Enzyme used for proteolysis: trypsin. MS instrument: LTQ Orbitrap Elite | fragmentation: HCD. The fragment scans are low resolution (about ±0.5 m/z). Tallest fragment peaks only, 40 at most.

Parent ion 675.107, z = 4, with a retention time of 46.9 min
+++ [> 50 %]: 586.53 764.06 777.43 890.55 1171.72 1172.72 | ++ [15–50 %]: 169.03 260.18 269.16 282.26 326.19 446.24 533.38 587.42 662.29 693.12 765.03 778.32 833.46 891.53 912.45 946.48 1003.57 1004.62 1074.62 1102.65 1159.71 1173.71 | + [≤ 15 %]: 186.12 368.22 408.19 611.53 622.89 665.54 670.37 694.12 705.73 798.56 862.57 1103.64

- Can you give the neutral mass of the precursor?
  The calculation (m/z − 1.00728) × 4 returns 2696.399 Da.

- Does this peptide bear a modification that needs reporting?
  No reportable modification.

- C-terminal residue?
  K, lysine.

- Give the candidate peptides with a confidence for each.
  AAYSSGKPAIGVGPGNVPAIIDESADIK (confident, 99%)

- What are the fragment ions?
  y11^2+ (586.53); b17^2+ (764.06); y11 (1171.72); y7 (777.43); y8 (890.55); y11 M+1 (1172.72); y9 or b11 (1003.57); y8 M+1 (891.53); y7 M+1 (778.32); b6^2+ (269.16); b12 (1102.65); y6 (662.29); y5 (533.38); y13^2+ (693.12); b10 (946.48); y10 (1074.62); y2 (260.18); y4 (446.24); b9 (833.46); b13 (1159.71); b12 M+1 (1103.64); y16^2+ (798.56)

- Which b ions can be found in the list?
  b6, b9, b10, b12, b13 and b17.

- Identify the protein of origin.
  Aldehyde-alcohol dehydrogenase (Ccel_3198, B8I0G2, Ruminiclostridium cellulolyticum), residues 204 to 231.

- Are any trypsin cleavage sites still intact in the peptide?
  None were missed.

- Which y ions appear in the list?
  y2, y4, y5, y6, y7, y8, y10, y11, y13 and y16.